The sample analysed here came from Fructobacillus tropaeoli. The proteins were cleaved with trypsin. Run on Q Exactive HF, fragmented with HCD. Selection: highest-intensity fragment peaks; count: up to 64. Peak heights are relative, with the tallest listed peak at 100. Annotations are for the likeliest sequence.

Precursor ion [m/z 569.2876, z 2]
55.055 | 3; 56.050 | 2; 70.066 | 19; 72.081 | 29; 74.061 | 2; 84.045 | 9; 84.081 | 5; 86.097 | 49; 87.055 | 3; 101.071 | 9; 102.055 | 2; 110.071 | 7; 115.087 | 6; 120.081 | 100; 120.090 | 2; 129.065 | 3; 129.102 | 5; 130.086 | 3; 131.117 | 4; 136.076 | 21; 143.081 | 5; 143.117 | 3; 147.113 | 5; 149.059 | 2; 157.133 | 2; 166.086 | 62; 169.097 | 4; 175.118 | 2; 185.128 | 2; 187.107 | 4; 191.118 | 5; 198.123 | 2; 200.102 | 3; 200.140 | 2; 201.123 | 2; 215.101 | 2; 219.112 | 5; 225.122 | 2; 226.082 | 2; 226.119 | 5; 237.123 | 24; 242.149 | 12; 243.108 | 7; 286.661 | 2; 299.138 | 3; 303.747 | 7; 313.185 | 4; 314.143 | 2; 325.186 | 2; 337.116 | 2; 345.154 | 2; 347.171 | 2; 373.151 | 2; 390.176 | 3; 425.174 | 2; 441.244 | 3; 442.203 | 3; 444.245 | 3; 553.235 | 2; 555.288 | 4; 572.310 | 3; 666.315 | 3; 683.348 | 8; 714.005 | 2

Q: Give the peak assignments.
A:
m/z 166.086: y1+
m/z 237.123: y2+
m/z 242.149: b2+
m/z 313.185: b3+
m/z 441.244: b4+
m/z 555.288: b5+
m/z 683.348: b6+
m/z 219.112: y2-H2O+
m/z 225.122: b2-NH3+
m/z 666.315: b6-NH3+
m/z 115.087: AA-CO internal
m/z 143.081: AA internal
m/z 200.102: QA internal
m/z 243.108: QN internal
m/z 314.143: AQN internal
m/z 347.171: QFA internal
m/z 390.176: NQF internal
m/z 442.203: QAQN internal
m/z 84.045: imm. Q-NH3
m/z 86.097: imm. L/I
m/z 87.055: imm. N
m/z 101.071: imm. Q
m/z 120.081: imm. F

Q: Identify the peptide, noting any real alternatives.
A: LQAQNQFAAF [99%]